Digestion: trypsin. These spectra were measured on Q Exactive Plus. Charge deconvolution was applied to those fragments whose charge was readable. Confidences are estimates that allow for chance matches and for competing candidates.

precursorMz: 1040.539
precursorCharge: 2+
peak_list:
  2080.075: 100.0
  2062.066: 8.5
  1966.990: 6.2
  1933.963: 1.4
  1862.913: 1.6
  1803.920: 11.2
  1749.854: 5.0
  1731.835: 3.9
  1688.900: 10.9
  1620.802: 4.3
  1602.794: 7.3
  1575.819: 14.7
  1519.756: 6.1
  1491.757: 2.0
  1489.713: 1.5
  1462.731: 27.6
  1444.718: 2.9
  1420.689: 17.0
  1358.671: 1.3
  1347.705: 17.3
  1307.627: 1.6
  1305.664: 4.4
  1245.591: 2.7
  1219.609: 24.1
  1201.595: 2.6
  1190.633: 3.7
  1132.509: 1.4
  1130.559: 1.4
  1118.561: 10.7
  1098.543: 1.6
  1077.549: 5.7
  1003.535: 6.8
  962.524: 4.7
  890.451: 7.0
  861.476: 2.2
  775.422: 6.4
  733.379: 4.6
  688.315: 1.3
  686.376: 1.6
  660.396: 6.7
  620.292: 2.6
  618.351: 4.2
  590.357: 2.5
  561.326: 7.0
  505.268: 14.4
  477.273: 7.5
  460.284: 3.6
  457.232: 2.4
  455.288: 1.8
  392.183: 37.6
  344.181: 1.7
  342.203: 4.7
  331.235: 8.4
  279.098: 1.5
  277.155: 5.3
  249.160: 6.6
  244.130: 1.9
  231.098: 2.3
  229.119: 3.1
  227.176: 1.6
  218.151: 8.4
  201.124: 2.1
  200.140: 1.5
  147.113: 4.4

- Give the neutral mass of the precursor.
  2079.063 Da, where the mass equals 2 times (m/z − 1.00728).

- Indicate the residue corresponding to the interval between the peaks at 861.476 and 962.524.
  The step is 101.048; threonine (T) has residue mass 101.048 and matches it.

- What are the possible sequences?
  IYDLLDKTDIDDVTELAK
Confidence: 99%

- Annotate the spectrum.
  147.11 y1, 200.14 y2-H2O, 201.12 y2-NH3, 218.15 y2, 227.18 int(LL), 229.12 int(DL), 231.10 int(TE), 244.13 int(DK), 249.16 a2, 277.16 b2, 279.10 int(YD), 331.24 y3, 342.20 int(DLL), 344.18 int(TEL), 392.18 b3, 457.23 int(DLLD), 477.27 a4, 505.27 b4, 561.33 y5, 590.36 a5, 618.35 b5, 660.40 y6, 733.38 b6, 775.42 y7, 861.48 b7, 890.45 y8, 962.52 b8, 1003.54 y9, 1077.55 b9, 1118.56 y10, 1190.63 b10, 1201.60 y11-H2O, 1219.61 y11, 1305.66 b11, 1347.71 y12, 1420.69 b12, 1444.72 y13-H2O, 1462.73 y13, 1491.76 a13, 1519.76 b13, 1575.82 y14, 1602.79 b14-H2O, 1620.80 b14, 1688.90 y15, 1731.84 b15-H2O, 1749.85 b15, 1803.92 y16, 1933.96 b17, 1966.99 y17, 2080.08 p

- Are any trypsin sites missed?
  Yes, 1; the enzyme did not cut after K7.

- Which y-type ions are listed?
  y1, y2, y3, y5, y6, y7, y8, y9, y10, y11, y12, y13, y14, y15, y16 and y17.

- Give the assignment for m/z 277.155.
  m/z 277.155: b2, the first 2 residues (IY), charge 1+.